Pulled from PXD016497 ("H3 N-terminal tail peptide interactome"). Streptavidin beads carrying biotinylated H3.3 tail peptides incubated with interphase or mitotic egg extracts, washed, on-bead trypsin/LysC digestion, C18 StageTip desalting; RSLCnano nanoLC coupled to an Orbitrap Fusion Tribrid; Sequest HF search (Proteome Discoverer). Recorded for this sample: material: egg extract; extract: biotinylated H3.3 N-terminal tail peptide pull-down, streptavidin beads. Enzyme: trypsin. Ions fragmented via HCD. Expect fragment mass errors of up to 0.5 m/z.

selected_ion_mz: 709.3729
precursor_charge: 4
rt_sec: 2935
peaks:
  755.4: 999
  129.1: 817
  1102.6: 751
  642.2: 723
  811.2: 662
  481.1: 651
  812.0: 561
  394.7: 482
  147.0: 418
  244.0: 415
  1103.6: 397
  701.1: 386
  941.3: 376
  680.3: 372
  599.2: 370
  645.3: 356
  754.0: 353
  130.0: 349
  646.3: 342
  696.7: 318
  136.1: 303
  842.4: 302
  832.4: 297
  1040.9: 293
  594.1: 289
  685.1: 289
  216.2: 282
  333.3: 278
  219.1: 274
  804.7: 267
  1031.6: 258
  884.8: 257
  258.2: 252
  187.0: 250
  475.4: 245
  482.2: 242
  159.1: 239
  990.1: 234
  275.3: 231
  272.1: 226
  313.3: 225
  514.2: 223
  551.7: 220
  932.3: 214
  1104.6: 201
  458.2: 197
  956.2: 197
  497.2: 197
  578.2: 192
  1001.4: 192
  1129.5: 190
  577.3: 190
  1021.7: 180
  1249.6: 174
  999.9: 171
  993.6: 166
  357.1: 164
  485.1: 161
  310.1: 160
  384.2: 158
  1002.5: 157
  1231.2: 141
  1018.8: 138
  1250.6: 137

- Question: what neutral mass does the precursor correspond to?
  It comes to 2833.462 Da, via (m/z − 1.00728) × 4.

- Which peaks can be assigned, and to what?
  755.4 b7
129.1 y1-H2O
1102.6 y9
642.2 b6
147.0 y1
1103.6 y9 M+1
754.0 y12++
136.1 imm Y
842.4 y7
1040.9 y17++
1031.6 y17-H2O++
475.4 y4
275.3 y2
514.2 b5
551.7 y9++
458.2 y4-NH3
497.2 b5-NH3
1249.6 y10
357.1 y6++ or y3-NH3
1231.2 b21++
1250.6 y10 M+1

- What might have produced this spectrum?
  KLQSGQLPETFVEQFPYETHTVKK
Match confidence: very high, 99%
Lower-ranked matches: nothing close